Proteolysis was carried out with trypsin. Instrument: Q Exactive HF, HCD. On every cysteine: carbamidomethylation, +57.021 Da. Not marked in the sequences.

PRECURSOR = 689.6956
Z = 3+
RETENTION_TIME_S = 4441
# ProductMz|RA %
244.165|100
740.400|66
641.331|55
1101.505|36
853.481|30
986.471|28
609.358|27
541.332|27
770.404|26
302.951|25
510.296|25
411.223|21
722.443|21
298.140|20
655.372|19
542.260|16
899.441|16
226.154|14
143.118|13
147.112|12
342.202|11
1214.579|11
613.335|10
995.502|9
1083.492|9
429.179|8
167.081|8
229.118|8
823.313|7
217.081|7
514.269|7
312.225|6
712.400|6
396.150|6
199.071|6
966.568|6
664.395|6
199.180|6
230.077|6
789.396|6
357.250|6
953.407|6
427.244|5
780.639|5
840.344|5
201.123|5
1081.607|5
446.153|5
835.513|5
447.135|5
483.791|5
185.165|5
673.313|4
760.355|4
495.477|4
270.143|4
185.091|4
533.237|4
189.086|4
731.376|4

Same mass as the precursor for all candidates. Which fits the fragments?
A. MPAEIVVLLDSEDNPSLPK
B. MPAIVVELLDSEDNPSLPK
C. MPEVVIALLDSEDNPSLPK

Best fit: A
Matching b and y ions: 17 for A, 14 for B and 14 for C.

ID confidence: confident
Labelled peaks:
  147.11 y1
  167.08 internal PS-H2O
  185.09 internal PS
  189.09 internal SE-CO
  199.07 internal SE-H2O
  201.12 internal SL
  217.08 internal SE
  226.15 y2-H2O
  229.12 internal LD
  230.08 internal DN
  244.17 y2
  298.14 internal PAE
  312.23 internal IVV
  342.20 internal EIV
  357.25 y3
  411.22 internal PAEI
  429.18 b4
  446.15 internal SEDN
  447.14 internal DSED
  514.27 a5
  541.33 y5
  542.26 b5
  609.36 internal PAEIVV
  613.34 a6
  641.33 b6
  655.37 y6
  712.40 a7
  740.40 b7
  770.40 y7
  853.48 b8
  899.44 y8
  966.57 b9
  986.47 y9
  1081.61 b10
  1083.49 y10-H2O
  1101.51 y10
  1214.58 y11